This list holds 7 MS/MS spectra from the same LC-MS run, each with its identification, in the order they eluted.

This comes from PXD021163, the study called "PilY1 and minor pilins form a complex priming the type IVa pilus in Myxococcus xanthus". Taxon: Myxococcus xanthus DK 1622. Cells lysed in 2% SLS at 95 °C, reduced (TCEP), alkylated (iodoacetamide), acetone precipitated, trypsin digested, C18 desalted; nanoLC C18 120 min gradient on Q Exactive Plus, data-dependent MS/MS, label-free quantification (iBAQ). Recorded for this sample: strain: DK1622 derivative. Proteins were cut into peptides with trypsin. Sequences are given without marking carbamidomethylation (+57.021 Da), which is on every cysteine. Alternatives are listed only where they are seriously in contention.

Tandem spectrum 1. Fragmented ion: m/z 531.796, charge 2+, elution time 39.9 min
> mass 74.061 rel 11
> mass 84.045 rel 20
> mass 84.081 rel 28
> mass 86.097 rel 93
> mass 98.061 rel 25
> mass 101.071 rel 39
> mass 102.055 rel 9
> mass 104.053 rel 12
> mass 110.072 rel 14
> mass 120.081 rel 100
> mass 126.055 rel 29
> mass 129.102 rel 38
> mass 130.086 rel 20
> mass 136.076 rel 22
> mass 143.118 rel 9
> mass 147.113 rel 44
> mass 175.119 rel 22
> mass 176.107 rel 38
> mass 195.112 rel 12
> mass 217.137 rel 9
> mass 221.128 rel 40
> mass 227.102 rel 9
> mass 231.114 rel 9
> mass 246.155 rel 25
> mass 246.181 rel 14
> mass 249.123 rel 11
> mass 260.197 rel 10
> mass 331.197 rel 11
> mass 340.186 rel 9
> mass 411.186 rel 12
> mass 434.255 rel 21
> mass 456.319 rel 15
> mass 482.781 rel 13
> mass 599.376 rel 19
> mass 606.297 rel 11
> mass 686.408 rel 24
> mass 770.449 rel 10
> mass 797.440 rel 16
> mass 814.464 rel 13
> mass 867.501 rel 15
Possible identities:
1. FTQSPELLK (prob. 99%)
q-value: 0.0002
Ion assignments:
imm(T)	74.061
imm(E-H2O)	84.045
imm(K-NH3)	84.081
imm(L/I)	86.097
imm(Q)	101.071
imm(E)	102.055
imm(F)	120.081
y(1)-H2O	129.102
y(1)-NH3	130.086
y(1)	147.113
a(2)	221.128
int. PE	227.102
b(2)-H2O	231.114
b(2)	249.123
y(2)	260.197
int. PEL	340.186
y(5)	599.376
y(6)	686.408
y(7)-NH3	797.440
y(7)	814.464

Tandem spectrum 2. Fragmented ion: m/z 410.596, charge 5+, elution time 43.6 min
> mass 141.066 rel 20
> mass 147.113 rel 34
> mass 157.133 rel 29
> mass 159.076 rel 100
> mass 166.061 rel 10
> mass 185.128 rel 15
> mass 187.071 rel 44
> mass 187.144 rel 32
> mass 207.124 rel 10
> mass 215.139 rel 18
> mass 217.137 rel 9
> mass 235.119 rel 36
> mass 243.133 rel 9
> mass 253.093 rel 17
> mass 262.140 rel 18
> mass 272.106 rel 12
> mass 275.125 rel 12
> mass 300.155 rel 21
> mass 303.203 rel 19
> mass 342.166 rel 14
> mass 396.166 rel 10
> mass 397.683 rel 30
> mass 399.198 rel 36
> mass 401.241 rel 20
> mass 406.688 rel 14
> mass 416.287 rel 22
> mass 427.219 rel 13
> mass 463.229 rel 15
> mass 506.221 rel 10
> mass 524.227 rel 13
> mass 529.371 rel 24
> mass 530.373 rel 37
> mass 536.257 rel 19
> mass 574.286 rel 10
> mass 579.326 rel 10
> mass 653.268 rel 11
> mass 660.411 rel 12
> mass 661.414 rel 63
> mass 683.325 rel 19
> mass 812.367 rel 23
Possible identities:
1. DALAPHMSAETLEFHHDK (prob. 99%)
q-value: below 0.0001
Ion assignments:
y(1)	147.113
int. AL-CO	157.133
a(2)	159.076
int. AL	185.128
b(2)	187.071
int. TL-CO	187.144
int. PH-CO	207.124
int. TL	215.139
int. PH	235.119
int. LE	243.133
int. HD	253.093
y(2)	262.140
int. HH	275.125
b(3)	300.155
y(5)^2+	342.166
y(6)-H2O^2+	397.683
y(3)	399.198
y(6)^2+	406.688
y(7)^2+	463.229
int. PHMSA	524.227
y(4)	536.257
int. PHMSAE	653.268
y(5)	683.325
y(6)	812.367
Probable second peptide in the scan: GTMLLGVK (2+), giving y(3) 303.203, y(4) 416.287, y(5) 529.371, y(6) 660.411

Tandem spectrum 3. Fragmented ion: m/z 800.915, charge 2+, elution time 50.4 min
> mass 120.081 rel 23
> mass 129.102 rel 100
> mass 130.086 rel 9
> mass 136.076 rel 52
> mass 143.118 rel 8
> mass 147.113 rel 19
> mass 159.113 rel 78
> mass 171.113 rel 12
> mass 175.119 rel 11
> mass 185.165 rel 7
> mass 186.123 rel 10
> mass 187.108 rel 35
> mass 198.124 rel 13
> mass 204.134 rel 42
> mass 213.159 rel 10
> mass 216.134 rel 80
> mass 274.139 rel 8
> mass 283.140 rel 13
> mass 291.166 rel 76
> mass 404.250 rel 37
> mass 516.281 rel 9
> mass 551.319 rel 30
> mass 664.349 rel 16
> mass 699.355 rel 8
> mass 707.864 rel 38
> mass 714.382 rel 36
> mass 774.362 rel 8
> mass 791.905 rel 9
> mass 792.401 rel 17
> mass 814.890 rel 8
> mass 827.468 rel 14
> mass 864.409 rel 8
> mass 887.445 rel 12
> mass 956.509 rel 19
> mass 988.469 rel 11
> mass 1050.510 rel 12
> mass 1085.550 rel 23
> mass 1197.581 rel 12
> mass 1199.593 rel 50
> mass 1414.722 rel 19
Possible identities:
1. SVSKNEEIYFLSGK (prob. 99%)
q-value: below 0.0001
Ion assignments:
imm(F)	120.081
y(1)-H2O	129.102
y(1)-NH3	130.086
imm(Y)	136.076
y(1)	147.113
a(2)	159.113
y(2)-H2O	186.123
b(2)	187.108
int. SK-H2O	198.124
y(2)	204.134
int. SK	216.134
b(3)	274.139
y(3)	291.166
y(4)	404.250
b(5)	516.281
y(5)	551.319
y(11)^2+	664.349
b(12)^2+	699.355
y(12)^2+	707.864
y(6)	714.382
b(7)	774.362
p-H2O^2+	791.905
p-NH3^2+	792.401
y(7)	827.468
b(8)	887.445
y(8)	956.509
b(9)	1050.510
y(9)	1085.550
b(10)	1197.581
y(10)	1199.593
y(12)	1414.722

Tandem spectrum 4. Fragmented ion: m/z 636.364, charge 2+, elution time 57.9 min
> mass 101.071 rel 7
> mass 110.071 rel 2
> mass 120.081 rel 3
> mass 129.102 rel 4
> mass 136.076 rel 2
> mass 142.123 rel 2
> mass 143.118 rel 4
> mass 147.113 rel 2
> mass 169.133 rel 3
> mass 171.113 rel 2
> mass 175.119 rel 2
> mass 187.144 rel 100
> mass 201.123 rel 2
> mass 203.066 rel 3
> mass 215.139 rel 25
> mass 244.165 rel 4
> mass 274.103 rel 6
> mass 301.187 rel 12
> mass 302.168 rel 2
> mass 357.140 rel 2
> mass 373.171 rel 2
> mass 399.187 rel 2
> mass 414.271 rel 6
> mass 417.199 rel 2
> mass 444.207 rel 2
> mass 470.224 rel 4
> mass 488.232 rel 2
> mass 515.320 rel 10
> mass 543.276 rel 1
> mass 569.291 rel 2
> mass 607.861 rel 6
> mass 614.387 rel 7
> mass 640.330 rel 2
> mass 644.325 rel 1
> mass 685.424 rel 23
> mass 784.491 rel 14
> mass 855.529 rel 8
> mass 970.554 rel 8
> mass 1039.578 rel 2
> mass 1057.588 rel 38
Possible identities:
1. TLSDAVAVTLGPK (prob. 99%)
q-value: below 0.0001
Ion assignments:
y(1)-H2O	129.102
int. AV-CO	143.118
y(1)	147.113
int. AV	171.113
a(2)	187.144
int. LS	201.123
int. SD	203.066
b(2)	215.139
y(2)	244.165
int. SDA	274.103
y(3)	301.187
b(3)	302.168
int. SDAV	373.171
b(4)-H2O	399.187
y(4)	414.271
b(4)	417.199
b(5)-H2O	470.224
b(5)	488.232
y(5)	515.320
b(6)-H2O	569.291
y(6)	614.387
b(7)-H2O	640.330
y(7)	685.424
y(8)	784.491
y(9)	855.529
y(10)	970.554
y(11)-H2O	1039.578
y(11)	1057.588

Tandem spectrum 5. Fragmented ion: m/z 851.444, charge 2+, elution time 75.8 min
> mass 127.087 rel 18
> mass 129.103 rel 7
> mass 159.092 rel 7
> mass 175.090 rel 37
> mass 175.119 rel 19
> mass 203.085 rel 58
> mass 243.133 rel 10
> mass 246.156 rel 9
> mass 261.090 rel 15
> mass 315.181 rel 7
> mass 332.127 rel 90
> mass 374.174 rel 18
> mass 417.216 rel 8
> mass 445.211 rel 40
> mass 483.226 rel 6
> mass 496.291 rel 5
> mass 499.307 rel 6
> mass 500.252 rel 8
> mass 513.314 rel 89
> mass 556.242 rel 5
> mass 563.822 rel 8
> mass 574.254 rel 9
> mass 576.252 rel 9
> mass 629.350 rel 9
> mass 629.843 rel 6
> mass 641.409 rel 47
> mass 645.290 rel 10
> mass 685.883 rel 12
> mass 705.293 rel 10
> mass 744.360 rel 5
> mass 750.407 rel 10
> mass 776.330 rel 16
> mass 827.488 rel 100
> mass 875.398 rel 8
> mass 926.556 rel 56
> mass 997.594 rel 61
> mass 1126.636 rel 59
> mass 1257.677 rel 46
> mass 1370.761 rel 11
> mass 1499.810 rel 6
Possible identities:
1. AMELMEAVWKPAVAR (prob. 99%)
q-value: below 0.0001
Ion assignments:
imm(W)	159.092
a(2)	175.090
y(1)	175.119
b(2)	203.085
int. EL	243.133
y(2)	246.156
int. ME	261.090
int. WK	315.181
b(3)	332.127
int. MEL	374.174
a(4)	417.216
b(4)	445.211
y(5)-NH3	496.291
y(5)	513.314
y(10)^2+	563.822
b(5)	576.252
y(6)	641.409
y(12)^2+	685.883
b(6)	705.293
y(13)^2+	750.407
b(7)	776.330
y(7)	827.488
b(8)	875.398
y(8)	926.556
y(9)	997.594
y(10)	1126.636
y(11)	1257.677
y(12)	1370.761
y(13)	1499.810

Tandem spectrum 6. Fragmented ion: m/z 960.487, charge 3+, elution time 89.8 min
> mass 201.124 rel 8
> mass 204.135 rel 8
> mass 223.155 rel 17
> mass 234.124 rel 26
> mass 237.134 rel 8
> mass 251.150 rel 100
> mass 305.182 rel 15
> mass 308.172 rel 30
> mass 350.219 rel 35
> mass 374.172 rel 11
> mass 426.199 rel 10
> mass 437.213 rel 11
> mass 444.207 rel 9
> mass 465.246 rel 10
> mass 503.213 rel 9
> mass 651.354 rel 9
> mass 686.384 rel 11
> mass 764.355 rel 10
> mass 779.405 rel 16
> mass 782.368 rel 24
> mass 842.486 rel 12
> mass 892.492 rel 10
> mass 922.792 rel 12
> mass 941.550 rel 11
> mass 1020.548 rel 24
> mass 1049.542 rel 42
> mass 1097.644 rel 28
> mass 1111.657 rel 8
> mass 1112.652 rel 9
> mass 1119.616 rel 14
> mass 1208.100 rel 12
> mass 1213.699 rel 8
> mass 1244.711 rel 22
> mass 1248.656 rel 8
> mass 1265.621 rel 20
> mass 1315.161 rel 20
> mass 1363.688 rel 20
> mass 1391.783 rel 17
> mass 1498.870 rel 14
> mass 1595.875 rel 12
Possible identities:
1. IHVDSTEPFEEGFFFGVVRPQGVTGK (prob. 99%)
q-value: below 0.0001
Ion assignments:
int. VT	201.124
y(2)	204.135
a(2)	223.155
int. HV	237.134
b(2)	251.150
y(3)	305.182
b(3)	350.219
int. EPF	374.172
b(4)	465.246
int. EPFE	503.213
y(7)	686.384
b(7)-H2O	764.355
b(7)	782.368
y(8)	842.486
y(25)^3+	922.792
y(9)	941.550
y(19)^2+	1049.542
y(11)	1097.644
y(22)^2+	1208.100
y(12)	1244.711
y(23)^2+	1265.621
y(24)^2+	1315.161
y(13)	1391.783
y(15)	1595.875

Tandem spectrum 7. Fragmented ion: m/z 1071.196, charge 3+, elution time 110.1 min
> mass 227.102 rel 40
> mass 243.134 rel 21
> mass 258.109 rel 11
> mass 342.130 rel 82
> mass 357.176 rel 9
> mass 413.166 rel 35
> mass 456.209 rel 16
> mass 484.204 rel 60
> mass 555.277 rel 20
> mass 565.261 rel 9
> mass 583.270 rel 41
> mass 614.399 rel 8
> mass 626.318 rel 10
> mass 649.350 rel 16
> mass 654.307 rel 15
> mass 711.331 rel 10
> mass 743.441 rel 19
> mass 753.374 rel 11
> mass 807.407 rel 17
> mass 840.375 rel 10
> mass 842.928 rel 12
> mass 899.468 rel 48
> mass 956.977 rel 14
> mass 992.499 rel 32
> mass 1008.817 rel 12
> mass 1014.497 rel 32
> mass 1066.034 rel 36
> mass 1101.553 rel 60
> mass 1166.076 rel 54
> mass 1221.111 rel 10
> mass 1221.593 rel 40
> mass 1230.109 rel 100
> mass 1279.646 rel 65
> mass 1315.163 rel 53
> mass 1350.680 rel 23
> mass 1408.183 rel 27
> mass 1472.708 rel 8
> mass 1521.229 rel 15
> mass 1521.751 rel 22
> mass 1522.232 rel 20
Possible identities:
1. GLPEDAAVQEAFADLAGQMPGREDEAIAALR (prob. 99%)
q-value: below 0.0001
Ion assignments:
int. PE	227.102
int. QE	258.109
int. PED	342.130
int. VQE	357.176
int. PEDA	413.166
int. PEDAA	484.204
a(6)	555.277
b(6)-H2O	565.261
b(6)	583.270
y(6)	614.399
a(7)	626.318
y(12)^2+	649.350
b(7)	654.307
y(7)	743.441
b(8)	753.374
y(15)^2+	807.407
y(16)^2+	842.928
y(17)^2+	899.468
y(18)^2+	956.977
y(19)^2+	992.499
y(29)^3+	1014.497
y(20)^2+	1066.034
y(21)^2+	1101.553
y(22)^2+	1166.076
y(23)-H2O^2+	1221.111
y(23)-NH3^2+	1221.593
y(23)^2+	1230.109
y(24)^2+	1279.646
y(25)^2+	1315.163
y(26)^2+	1350.680
y(27)^2+	1408.183
y(28)^2+	1472.708
y(29)^2+	1521.229